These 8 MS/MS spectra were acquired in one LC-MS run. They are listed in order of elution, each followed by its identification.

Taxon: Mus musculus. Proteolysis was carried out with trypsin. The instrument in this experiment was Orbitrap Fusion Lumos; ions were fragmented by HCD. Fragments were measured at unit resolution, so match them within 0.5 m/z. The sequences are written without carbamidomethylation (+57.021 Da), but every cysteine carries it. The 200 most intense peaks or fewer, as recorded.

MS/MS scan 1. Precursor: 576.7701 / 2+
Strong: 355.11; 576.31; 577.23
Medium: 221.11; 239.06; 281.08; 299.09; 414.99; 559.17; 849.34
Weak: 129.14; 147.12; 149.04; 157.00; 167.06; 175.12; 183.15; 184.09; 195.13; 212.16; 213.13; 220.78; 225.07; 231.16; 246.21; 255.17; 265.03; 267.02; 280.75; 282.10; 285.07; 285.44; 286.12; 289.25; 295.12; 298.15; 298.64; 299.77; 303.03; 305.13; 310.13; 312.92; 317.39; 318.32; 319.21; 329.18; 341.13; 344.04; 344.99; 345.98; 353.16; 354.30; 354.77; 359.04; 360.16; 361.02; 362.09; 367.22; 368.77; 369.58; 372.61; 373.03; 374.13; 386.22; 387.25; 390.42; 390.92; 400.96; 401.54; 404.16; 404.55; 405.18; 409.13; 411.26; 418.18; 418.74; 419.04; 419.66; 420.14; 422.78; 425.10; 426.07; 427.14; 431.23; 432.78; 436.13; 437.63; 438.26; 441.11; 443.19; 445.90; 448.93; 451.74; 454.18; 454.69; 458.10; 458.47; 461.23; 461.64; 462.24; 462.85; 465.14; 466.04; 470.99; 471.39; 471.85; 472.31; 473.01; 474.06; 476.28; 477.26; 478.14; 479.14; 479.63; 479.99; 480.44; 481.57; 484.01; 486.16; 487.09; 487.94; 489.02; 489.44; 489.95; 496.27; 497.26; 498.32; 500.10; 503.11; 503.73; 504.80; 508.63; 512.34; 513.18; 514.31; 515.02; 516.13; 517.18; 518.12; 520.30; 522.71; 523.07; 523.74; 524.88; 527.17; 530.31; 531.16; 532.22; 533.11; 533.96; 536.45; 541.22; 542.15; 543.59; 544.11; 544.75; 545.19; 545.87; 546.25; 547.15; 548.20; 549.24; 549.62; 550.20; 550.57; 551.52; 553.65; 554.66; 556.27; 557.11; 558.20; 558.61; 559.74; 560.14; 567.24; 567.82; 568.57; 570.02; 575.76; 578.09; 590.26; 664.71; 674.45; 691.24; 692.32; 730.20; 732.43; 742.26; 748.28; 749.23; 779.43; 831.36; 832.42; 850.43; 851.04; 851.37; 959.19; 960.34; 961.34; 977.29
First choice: SSQTGTESGAAR isolated at M+1
Confidence: firm, 99%
Matched intensity: 9%
Fragment matches:
- 590.26: y6
- 748.28: y8
- 849.34: y9
- 299.09: y3-18
- 285.07: b3-18
- 567.24: prec-18^2+
- 749.23: y8 M+1
- 850.43: y9 M+1

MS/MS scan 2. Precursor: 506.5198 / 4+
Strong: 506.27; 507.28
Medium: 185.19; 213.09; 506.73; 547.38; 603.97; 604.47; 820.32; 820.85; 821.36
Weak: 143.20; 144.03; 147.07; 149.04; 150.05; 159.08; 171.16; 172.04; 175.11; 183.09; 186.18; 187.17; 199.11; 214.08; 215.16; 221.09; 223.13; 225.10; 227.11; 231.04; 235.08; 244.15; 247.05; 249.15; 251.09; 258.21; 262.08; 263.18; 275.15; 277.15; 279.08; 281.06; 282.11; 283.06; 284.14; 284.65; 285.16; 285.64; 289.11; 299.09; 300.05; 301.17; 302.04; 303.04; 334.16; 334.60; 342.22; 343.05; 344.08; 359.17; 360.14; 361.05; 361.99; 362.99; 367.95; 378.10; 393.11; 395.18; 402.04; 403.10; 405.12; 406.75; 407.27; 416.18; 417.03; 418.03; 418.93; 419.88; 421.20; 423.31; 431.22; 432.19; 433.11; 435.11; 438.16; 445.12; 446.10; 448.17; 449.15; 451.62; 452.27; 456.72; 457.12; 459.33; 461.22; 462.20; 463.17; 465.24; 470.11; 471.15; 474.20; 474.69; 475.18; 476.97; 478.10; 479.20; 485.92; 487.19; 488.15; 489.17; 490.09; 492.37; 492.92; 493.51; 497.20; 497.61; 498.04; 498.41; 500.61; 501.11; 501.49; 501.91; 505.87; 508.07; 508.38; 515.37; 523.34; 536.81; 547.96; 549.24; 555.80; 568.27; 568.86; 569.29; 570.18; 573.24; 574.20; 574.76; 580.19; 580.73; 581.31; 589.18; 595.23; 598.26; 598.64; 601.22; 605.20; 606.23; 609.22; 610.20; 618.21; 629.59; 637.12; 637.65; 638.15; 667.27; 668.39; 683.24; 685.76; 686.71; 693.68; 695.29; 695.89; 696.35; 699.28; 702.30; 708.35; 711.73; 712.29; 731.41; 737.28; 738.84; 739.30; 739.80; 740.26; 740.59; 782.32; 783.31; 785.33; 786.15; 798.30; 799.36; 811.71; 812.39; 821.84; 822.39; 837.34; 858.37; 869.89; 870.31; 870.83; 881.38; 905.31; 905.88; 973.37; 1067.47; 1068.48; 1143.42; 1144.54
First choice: IVAVYSGHQWVDVHGVQK isolated at M+1
Confidence: firm, 99%
Matched intensity: 18%
Fragment matches:
- 147.07: y1
- 275.15: y2
- 431.22: y4
- 568.27: y5
- 782.32: y7
- 1067.47: y9
- 445.12: y11^3+
- 695.29: y12^2+
- 738.84: y13^2+
- 820.85: y14^2+
- 547.38: y14^3+
- 870.31: y15^2+
- 604.47: y16^3+
- 213.09: b2
- 284.14: b3
- 185.19: a2
- 159.08: W immonium
- 1068.48: y9 M+1

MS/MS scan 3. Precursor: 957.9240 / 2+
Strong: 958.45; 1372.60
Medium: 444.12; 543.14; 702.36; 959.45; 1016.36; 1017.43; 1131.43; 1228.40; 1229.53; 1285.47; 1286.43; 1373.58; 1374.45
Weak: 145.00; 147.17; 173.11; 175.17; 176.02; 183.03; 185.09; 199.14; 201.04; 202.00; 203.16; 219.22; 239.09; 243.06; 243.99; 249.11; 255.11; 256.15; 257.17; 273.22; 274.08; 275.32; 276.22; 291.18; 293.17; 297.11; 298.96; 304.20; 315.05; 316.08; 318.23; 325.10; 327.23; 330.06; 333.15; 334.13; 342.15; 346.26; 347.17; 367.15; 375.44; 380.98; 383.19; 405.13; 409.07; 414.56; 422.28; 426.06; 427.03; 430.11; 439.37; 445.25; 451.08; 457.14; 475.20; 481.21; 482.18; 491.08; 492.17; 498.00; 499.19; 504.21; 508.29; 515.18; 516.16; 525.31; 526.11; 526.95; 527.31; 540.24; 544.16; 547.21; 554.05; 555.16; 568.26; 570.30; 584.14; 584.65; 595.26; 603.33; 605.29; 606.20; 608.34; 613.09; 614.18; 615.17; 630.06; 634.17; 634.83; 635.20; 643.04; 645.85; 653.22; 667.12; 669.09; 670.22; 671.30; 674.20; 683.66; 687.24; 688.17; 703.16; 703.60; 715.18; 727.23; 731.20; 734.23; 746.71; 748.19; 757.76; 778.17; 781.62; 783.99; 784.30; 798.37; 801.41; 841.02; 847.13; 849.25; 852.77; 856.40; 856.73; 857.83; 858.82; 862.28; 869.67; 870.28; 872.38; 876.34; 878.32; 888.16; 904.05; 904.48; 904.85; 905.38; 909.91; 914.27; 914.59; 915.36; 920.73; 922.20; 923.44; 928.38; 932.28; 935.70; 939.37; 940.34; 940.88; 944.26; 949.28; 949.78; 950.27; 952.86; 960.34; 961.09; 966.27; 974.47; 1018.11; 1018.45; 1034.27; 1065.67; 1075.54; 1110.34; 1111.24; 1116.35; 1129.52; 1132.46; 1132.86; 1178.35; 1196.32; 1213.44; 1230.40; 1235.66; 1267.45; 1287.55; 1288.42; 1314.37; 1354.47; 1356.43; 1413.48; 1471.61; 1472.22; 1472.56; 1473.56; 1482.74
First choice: NSNQVSGPN[Deamidated]GPCPPGFER
Confidence: good, 90%
Matched intensity: 38%
Fragment matches:
- 175.17: y1
- 304.20: y2
- 451.08: y3
- 508.29: y4
- 605.29: y5
- 702.36: y6
- 862.28: y7
- 1016.36: y9
- 1131.43: y10
- 1228.40: y11
- 1285.47: y12
- 1372.60: y13
- 1471.61: y14
- 202.00: b2
- 444.12: b4
- 543.14: b5
- 687.24: b7
- 784.30: b8
- 1213.44: b12
- 491.08: y4-17
- 1354.47: y13-18
- 185.09: b2-17
- 298.96: b3-17
- 426.06: b4-18
- 526.11: b5-17
- 613.09: b6-17
- 939.37: b10-17
- 515.18: a5
- 928.38: a10
- 445.25: b4 M+1
- 526.95: b5-17 M+1
- 544.16: b5 M+1
- 606.20: y5 M+1
- 688.17: b7 M+1
- 703.16: y6 M+1
- 1017.43: y9 M+1
- 1132.46: y10 M+1
- 1286.43: y12 M+1
- 1373.58: y13 M+1

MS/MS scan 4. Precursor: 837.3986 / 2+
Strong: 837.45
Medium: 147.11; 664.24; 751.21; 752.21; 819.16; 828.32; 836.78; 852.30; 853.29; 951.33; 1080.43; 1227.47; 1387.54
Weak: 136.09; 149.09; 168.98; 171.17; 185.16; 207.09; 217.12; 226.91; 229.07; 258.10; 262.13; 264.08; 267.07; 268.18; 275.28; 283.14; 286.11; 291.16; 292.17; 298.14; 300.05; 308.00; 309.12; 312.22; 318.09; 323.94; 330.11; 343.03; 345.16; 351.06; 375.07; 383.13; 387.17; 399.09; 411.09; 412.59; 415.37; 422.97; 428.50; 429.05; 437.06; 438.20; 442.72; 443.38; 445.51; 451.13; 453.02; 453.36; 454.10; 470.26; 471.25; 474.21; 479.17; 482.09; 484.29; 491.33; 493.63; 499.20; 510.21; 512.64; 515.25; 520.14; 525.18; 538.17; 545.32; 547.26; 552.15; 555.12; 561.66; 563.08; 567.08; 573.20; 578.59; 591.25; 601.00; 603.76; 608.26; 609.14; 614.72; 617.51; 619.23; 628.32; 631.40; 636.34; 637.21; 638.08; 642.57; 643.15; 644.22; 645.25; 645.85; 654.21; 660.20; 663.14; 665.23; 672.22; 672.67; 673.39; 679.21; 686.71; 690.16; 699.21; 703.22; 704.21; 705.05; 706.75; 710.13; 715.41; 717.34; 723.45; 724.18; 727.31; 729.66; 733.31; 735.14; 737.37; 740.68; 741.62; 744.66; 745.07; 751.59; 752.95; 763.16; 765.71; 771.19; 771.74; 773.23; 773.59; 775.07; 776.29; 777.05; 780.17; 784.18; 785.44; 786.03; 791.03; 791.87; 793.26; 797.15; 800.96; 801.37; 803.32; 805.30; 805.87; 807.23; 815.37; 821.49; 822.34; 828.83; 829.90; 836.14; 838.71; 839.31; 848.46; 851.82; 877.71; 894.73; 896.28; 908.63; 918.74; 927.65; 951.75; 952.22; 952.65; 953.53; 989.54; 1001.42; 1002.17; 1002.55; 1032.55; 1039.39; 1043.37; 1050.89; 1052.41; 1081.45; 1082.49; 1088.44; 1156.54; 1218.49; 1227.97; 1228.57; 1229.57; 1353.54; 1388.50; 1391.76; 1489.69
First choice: LATCFEVTSPEYQK isolated at M+1
Confidence: firm, 99%
Matched intensity: 18%
Fragment matches:
- 147.11: y1
- 438.20: y3
- 664.24: y5
- 751.21: y6
- 852.30: y7
- 951.33: y8
- 1080.43: y9
- 1227.47: y10
- 1387.54: y11
- 185.16: b2
- 286.11: b3
- 733.31: y6-18
- 704.21: b6-18
- 803.32: b7-18
- 1088.44: b10-18
- 136.09: Y immonium
- 665.23: y5 M+1
- 853.29: y7 M+1
- 1081.45: y9 M+1
- 1388.50: y11 M+1

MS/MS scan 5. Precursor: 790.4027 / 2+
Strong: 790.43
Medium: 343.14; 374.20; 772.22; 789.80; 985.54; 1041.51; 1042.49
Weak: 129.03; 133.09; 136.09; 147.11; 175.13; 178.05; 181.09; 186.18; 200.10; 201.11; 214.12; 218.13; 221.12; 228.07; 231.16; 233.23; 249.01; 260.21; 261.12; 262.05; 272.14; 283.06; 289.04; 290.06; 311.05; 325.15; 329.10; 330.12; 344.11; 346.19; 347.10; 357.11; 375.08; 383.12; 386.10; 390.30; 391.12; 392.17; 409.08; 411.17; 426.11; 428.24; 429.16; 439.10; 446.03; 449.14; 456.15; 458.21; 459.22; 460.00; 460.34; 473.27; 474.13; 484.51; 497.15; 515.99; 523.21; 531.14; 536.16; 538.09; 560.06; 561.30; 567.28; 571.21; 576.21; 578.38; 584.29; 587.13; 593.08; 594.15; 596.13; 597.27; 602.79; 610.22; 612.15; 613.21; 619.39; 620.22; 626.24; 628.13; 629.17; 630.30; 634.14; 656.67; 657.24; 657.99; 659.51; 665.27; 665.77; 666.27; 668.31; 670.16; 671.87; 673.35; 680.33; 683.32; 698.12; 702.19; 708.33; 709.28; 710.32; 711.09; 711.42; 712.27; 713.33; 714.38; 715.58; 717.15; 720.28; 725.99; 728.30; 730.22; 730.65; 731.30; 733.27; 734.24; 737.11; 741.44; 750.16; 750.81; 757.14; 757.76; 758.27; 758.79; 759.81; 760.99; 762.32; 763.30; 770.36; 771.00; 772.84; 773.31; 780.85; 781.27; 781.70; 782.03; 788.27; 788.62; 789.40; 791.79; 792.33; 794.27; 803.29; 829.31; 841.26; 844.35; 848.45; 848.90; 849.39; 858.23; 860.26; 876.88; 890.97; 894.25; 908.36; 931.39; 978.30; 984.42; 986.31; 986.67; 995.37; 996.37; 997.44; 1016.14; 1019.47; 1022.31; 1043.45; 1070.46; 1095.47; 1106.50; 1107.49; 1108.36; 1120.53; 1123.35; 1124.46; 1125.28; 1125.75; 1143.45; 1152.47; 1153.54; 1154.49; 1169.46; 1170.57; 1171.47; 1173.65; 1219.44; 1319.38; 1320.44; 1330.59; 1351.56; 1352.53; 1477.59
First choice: LNDLQM[Oxidation]NNFVNLK isolated at M+1
Confidence: firm, 99%
Matched intensity: 15%
Fragment matches:
- 147.11: y1
- 260.21: y2
- 374.20: y3
- 473.27: y4
- 848.45: y7
- 995.37: y8
- 1123.35: y9
- 1351.56: y11
- 228.07: b2
- 343.14: b3
- 456.15: b4
- 584.29: b5
- 731.30: b6
- 1106.50: b9
- 129.03: y1-18
- 325.15: b3-18
- 439.10: b4-17
- 567.28: b5-17
- 200.10: a2
- 428.24: a4
- 781.27: prec-18^2+
- 375.08: y3 M+1
- 474.13: y4 M+1
- 996.37: y8 M+1
- 1107.49: b9 M+1
- 1124.46: y9 M+1

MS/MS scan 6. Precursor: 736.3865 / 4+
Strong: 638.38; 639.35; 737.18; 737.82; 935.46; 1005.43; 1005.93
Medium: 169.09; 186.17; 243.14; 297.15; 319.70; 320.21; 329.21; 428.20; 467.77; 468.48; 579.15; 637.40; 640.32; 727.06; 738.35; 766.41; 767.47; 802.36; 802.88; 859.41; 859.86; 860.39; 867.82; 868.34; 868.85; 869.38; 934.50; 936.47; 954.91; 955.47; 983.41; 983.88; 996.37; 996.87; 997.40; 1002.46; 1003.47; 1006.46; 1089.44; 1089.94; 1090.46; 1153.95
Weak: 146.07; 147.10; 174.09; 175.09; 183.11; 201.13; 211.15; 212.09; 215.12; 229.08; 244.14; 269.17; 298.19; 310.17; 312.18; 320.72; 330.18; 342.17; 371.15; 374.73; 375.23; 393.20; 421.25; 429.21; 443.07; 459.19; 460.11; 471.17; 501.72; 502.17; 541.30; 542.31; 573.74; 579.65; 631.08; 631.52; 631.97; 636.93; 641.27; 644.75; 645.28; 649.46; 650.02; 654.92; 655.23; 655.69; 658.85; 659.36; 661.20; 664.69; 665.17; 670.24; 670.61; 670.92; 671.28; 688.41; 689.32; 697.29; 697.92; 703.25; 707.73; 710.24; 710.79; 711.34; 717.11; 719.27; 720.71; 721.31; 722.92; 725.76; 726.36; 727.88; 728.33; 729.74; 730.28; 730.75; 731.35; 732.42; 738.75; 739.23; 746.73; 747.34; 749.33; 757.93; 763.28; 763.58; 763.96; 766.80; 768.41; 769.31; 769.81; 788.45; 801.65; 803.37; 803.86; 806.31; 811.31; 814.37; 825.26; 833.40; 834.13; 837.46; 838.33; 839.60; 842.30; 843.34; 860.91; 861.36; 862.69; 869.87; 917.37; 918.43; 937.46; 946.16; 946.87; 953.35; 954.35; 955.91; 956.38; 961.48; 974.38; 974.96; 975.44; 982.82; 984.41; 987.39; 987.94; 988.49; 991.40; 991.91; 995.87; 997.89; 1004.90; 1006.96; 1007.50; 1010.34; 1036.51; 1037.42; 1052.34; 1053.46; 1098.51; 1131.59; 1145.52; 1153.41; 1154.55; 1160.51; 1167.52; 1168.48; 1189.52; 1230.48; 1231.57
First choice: LEQEVSRPIDHDLANW[Trp->Kynurenin]TPAQPLVPGR
Confidence: good, 90%
Matched intensity: 21%
Fragment matches:
- 329.21: y3
- 428.20: y4
- 541.30: y5
- 638.38: y6
- 319.70: y6^2+
- 766.41: y7
- 837.46: y8
- 934.50: y9
- 467.77: y9^2+
- 1002.46: y18^2+
- 243.14: b2
- 371.15: b3
- 1167.52: b10
- 802.36: b14^2+
- 859.86: b15^2+
- 954.91: b16^2+
- 1005.43: b17^2+
- 1089.44: b19^2+

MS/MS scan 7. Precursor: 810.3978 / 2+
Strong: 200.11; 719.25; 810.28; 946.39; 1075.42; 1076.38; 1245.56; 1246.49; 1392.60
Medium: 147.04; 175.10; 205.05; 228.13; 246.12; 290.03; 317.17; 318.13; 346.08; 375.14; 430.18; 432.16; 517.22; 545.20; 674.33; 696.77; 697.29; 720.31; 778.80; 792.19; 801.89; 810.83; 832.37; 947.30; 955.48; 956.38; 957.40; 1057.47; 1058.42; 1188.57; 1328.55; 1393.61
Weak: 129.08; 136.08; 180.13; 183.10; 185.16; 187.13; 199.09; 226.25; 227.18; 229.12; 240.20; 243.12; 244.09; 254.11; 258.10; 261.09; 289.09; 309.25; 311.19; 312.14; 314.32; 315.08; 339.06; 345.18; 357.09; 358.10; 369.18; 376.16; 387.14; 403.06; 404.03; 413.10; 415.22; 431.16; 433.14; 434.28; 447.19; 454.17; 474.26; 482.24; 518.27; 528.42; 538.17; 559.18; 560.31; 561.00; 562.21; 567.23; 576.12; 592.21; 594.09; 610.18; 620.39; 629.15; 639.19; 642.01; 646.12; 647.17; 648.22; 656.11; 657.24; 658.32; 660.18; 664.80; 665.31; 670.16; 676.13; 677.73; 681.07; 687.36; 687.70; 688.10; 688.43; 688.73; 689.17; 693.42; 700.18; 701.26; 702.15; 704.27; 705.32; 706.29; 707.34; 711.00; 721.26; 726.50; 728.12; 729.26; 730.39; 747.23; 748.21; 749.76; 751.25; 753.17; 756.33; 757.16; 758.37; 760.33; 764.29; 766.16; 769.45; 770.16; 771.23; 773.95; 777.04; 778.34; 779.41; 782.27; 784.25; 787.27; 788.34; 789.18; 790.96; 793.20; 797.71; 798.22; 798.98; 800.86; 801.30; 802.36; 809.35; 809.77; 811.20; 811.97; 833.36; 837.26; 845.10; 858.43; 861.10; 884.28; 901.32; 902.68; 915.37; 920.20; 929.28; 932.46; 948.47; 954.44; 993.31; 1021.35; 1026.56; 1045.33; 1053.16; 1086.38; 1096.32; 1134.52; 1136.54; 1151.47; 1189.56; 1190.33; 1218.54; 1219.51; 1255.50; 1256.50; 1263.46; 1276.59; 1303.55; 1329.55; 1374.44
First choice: NIM[Oxidation]GIENICELAAR
Confidence: firm, 99%
Matched intensity: 49%
Fragment matches:
- 175.10: y1
- 246.12: y2
- 317.17: y3
- 430.18: y4
- 559.18: y5
- 719.25: y6
- 832.37: y7
- 946.39: y8
- 1075.42: y9
- 1188.57: y10
- 1245.56: y11
- 1392.60: y12
- 696.77: y12^2+
- 228.13: b2
- 375.14: b3
- 432.16: b4
- 545.20: b5
- 674.33: b6
- 788.34: b7
- 901.32: b8
- 1303.55: b11
- 1057.47: y9-18
- 357.09: b3-18
- 415.22: b4-17
- 200.11: a2
- 517.22: a5
- 376.16: b3 M+1
- 433.14: b4 M+1
- 720.31: y6 M+1
- 833.36: y7 M+1
- 947.30: y8 M+1
- 1076.38: y9 M+1
- 1189.56: y10 M+1
- 1246.49: y11 M+1
- 1393.61: y12 M+1

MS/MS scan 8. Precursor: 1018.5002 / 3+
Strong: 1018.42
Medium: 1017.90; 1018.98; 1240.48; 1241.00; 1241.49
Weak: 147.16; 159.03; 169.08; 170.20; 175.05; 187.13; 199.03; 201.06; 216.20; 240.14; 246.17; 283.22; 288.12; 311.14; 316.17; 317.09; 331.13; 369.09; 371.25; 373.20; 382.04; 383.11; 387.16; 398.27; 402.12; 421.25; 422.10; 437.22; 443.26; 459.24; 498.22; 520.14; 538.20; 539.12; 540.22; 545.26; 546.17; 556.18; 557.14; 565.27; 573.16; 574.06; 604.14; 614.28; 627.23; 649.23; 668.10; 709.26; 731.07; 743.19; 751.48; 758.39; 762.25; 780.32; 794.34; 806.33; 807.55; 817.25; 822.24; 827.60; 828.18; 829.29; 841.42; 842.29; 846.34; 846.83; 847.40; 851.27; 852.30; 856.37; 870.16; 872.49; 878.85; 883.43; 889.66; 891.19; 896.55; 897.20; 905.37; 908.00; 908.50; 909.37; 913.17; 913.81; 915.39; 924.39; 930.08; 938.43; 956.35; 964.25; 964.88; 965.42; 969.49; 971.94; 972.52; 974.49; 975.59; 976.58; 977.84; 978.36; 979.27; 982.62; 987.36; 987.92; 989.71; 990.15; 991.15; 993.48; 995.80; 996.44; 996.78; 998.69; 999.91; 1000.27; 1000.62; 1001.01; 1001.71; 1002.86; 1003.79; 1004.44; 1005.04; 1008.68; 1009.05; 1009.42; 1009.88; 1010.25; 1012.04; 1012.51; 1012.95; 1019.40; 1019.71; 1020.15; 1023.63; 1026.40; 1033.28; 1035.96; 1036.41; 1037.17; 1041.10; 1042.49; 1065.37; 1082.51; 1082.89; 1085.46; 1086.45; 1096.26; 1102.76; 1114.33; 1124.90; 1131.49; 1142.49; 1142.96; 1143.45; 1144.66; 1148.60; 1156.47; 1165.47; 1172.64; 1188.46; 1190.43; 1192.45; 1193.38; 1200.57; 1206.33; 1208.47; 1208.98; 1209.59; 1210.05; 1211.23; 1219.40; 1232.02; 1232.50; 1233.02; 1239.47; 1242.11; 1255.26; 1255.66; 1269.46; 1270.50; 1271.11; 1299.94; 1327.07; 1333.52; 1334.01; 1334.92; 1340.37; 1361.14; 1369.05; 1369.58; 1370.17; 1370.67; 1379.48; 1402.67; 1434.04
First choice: WEAGEPVNVGAQLTTETQVHM[Oxidation]LQDGVAR isolated at M+1
Confidence: firm, 98%
Matched intensity: 16%
Fragment matches:
- 175.05: y1
- 246.17: y2
- 402.12: y4
- 758.39: y7
- 905.37: y8
- 1042.49: y9
- 851.27: y15^2+
- 1036.41: y19^2+
- 1085.46: y20^2+
- 1142.49: y21^2+
- 1241.00: y23^2+
- 827.60: y23^3+
- 1334.01: y25^2+
- 1369.05: y26^2+
- 316.17: b2
- 387.16: b3
- 573.16: b5
- 982.62: b9
- 1012.51: prec-18^3+
- 574.06: b5 M+1